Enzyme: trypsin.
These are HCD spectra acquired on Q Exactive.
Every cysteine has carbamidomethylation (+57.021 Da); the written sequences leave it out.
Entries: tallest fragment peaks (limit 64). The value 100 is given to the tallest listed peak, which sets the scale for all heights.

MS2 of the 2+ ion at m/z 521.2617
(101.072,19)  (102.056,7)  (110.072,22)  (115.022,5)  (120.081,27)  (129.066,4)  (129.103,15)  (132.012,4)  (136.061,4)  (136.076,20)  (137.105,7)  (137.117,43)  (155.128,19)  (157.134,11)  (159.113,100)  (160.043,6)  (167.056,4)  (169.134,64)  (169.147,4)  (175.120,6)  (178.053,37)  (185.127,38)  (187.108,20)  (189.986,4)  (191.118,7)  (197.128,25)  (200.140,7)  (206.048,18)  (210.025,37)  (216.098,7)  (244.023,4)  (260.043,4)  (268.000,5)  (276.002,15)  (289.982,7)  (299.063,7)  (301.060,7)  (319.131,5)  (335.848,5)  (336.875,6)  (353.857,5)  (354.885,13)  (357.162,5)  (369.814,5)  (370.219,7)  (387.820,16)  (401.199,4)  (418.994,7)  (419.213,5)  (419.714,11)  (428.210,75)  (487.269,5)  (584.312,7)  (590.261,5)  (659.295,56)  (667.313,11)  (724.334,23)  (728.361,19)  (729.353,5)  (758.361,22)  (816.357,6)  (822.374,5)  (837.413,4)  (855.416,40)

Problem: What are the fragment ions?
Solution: 101.072 (imm Q), 102.056 (imm E), 137.117 (y1-H2O), 155.128 (y1), 159.113 (a2), 187.108 (b2), 357.162 (PVC internal), 370.219 (y3), 428.210 (y7(2+)), 659.295 (y5), 758.361 (y6), 855.416 (y7)

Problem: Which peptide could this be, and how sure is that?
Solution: SVPVCESQK(+8.01)
Certainty: firm, 99%

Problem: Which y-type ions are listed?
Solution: y1, y3, y5, y6 and y7.

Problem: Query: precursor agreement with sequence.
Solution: The expected m/z is 521.2599, making the error +3.5 ppm.